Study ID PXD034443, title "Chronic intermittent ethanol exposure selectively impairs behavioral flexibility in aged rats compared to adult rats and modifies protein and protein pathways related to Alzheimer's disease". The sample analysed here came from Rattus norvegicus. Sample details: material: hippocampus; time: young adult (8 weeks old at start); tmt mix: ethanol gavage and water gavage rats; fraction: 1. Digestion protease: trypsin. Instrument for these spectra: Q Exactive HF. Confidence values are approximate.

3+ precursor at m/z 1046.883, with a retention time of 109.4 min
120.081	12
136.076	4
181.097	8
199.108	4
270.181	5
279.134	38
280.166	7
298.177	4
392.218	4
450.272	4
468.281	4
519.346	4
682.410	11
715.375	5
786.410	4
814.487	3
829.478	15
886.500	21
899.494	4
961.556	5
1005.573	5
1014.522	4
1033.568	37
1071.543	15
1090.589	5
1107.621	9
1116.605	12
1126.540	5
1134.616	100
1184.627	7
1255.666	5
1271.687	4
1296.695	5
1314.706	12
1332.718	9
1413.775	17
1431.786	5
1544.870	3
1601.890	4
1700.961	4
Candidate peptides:
1. FFFQMSQPIPSYLIALAIGDLASAEVGPR (90%)
Calculated monoisotopic mass: 3137.6260 Da
Share of listed intensity explained: 15%
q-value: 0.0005
From protein: Aminopeptidase B (Rnpep, O09175)
Protein positions: 218-246
Protein's organism: Rattus norvegicus
Fragment annotation: {"y7": 715.375, "y8": 786.410, "y9": 899.494, "y10": 1014.522, "y11": 1071.543, "y12": 1184.627, "y13": 1255.666, "b9": 1126.540, "immonium F": 120.081, "immonium Y": 136.076}